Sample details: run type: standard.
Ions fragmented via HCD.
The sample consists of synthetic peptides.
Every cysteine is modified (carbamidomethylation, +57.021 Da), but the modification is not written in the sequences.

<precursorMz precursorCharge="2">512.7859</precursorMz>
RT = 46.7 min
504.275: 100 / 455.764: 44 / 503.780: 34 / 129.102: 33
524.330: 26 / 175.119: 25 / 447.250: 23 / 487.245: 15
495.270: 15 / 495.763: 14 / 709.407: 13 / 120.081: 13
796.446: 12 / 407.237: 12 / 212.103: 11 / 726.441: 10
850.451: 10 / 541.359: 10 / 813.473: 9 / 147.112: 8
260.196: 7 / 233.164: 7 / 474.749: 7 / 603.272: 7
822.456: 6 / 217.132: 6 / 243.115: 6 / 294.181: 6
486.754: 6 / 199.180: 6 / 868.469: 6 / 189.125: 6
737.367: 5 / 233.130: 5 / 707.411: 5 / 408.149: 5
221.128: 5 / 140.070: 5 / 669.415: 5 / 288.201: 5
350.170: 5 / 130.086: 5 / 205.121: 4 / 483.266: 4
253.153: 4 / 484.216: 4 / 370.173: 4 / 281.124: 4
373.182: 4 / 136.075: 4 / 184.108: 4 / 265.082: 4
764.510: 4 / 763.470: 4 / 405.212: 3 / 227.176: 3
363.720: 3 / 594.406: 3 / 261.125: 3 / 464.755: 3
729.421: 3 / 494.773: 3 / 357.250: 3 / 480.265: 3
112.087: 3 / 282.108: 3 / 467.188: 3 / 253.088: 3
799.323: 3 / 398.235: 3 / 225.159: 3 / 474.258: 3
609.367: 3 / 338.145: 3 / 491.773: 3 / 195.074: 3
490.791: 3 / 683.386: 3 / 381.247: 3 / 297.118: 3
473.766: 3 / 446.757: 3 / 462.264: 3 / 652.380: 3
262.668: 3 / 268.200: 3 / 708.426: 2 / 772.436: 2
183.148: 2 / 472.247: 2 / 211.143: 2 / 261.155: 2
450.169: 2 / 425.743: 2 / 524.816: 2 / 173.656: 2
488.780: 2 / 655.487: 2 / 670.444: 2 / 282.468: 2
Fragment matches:
175.119 → y1
288.201 → y2
541.359 → y4
669.415 → y5
726.441 → y6
363.720 → y6++
813.473 → y7
407.237 → y7++
455.764 → y8++
212.103 → b2
484.216 → b5
737.367 → b7
850.451 → b8
524.330 → y4-NH3
262.668 → y4-NH3++
652.380 → y5-NH3
709.407 → y6-NH3
796.446 → y7-NH3
398.235 → y7-H2O++
446.757 → y8-H2O++
447.250 → y8-NH3++
195.074 → b2-NH3
281.124 → b3-H2O
282.108 → b3-NH3
338.145 → b4-H2O
467.188 → b5-NH3
184.108 → a2
822.456 → a8
503.780 → p-H2O++
504.275 → p-NH3++
370.173 → internal PSGQ
112.087 → R-NH3 immonium
Possible sequences:
1) NPSGQPRLR	very strong, 99%
Modifications: none
Calculated mass: 1023.5574 Da
Error: -0.1 ppm
Share of listed intensity explained: 55%
Measured neutral mass: 1023.557 Da
Stretches of unproven order: P6-R7